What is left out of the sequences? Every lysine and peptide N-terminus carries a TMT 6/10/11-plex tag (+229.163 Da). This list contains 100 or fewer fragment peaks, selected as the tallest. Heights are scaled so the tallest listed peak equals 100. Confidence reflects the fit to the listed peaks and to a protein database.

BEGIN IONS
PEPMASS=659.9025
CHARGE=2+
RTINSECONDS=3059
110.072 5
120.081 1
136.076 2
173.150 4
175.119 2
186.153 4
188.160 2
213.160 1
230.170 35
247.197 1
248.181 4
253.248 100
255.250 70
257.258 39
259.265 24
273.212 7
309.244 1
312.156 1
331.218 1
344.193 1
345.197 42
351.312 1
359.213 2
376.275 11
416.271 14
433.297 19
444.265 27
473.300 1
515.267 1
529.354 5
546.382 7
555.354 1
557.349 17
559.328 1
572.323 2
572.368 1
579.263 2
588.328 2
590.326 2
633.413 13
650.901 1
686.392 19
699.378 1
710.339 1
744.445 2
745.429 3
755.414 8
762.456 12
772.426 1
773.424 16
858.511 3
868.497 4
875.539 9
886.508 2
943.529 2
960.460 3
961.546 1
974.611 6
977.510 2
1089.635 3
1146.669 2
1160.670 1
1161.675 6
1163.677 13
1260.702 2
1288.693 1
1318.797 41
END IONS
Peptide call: DVIESIGK (secure)
Modifications: only the fixed ones
Bond coverage: 7 of 7
From protein: CBM20 domain-containing protein (KIW84_066600, A0A9D4WIK2)
Location: 944-951
Observed mass: 1317.790 Da
Stretches of unproven order: none
Assigned peaks: 230.170 -> whole tag; 345.197 -> b(1); 376.275 -> y(1); 416.271 -> a(2); 433.297 -> y(2); 444.265 -> b(2); 529.354 -> a(3); 546.382 -> y(3); 557.349 -> b(3); 633.413 -> y(4); 650.901 -> precursor-H2O 2+; 686.392 -> b(4); 744.445 -> y(5)-H2O; 745.429 -> y(5)-NH3; 755.414 -> b(5)-H2O; 762.456 -> y(5); 773.424 -> b(5); 858.511 -> y(6)-NH3; 868.497 -> b(6)-H2O; 875.539 -> y(6); 886.508 -> b(6); 943.529 -> b(7); 974.611 -> y(7); 1318.797 -> precursor

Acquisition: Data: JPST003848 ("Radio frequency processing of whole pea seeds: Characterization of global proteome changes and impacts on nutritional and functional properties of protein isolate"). The sample originates from Lathyrus oleraceus subsp. oleraceus. Sample conditions: material: seed protein isolate. The protease here was trypsin. Acquisition instrument: Q Exactive.